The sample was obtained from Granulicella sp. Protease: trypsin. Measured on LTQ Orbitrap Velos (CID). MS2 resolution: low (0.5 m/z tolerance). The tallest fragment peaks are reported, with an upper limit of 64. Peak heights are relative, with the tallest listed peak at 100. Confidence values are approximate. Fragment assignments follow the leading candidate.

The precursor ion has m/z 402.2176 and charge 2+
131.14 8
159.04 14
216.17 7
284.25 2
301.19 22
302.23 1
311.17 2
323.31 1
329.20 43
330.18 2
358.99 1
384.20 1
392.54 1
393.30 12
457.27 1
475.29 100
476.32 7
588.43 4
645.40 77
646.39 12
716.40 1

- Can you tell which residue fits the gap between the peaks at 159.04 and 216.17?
  They sit 57.13 apart, and that matches glycine (G) (residue mass 57.02).

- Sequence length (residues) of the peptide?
  Peptide length = 9 residues.

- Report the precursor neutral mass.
  By the relation M = (m/z − 1.00728) × 2, M is 802.421 Da.

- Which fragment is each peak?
  y5 475.29
y6 +L 588.43
y7 +G 645.40
b2 +SA 159.04
b3 +G 216.17
b4 +L 329.20
y5-H2O 457.27
b4-H2O 311.17
a2 131.14
a4 301.19
precursor-H2O^2 393.30
y5+i 476.32
y7+i 646.39

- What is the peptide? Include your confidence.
  SAGLPSSGK (prob. 99%)

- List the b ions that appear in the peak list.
  b2, b3 and b4.

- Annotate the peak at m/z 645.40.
  The ion y7 accounts for m/z 645.40: the last 7 residues (GLPSSGK), charge 1+.